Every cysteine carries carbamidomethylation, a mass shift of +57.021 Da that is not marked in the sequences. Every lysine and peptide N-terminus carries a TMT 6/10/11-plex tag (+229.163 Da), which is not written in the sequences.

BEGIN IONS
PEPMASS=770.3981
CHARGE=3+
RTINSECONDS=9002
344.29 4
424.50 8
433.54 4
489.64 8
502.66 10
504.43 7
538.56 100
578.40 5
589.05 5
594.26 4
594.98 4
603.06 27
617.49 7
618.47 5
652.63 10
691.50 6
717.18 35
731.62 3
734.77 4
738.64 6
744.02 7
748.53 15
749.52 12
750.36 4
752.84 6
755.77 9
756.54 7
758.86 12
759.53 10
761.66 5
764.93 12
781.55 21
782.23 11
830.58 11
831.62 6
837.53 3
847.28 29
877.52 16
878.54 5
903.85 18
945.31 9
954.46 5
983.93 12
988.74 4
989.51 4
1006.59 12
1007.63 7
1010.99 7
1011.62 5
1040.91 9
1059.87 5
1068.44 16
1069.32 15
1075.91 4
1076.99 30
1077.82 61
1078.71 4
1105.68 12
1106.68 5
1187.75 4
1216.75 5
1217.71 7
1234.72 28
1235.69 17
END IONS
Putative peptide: NFSLRIDEVEEMLTNNR (very strong, 99%)
Calculated mass: 2308.1684 Da
Mass error: +1.7 ppm
Protein's organism: Mus musculus
Residues whose order the peaks leave open: F2-S3, I6-D7, T14-N16
Marked peaks: 344.29 (b(1)); 424.50 (b(5)^2); 504.43 (y(4)); 538.56 (b(7)^2); 578.40 (b(3)); 603.06 (b(8)^2); 617.49 (y(5)); 652.63 (b(9)^2); 691.50 (b(4)); 717.18 (b(10)^2); 748.53 (y(6)); 781.55 (b(11)^2); 830.58 (b(5)-NH3); 831.62 (b(5)-NH3 isotope); 847.28 (b(12)^2); 877.52 (y(7)); 878.54 (y(7) isotope); 903.85 (b(13)^2); 945.31 (b(14)-H2O^2); 983.93 (y(16)^2); 1006.59 (y(8)); 1007.63 (y(8) isotope); 1068.44 (b(16)^2); 1105.68 (y(9)); 1106.68 (y(9) isotope); 1187.75 (b(8)-NH3); 1217.71 (y(10)-NH3); 1234.72 (y(10)); 1235.69 (y(10) isotope)

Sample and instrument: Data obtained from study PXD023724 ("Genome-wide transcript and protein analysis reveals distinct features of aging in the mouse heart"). The biological material was derived from Mus musculus. Experimental condition: strain: Diversity Outbred; material: heart; mixed in run: 10 mice of ages 6, 12 and 18 months, both sexes. The sample was digested using trypsin. Fragmentation by CID; spectra measured on Orbitrap Fusion. Fragment tolerance: 0.5 m/z.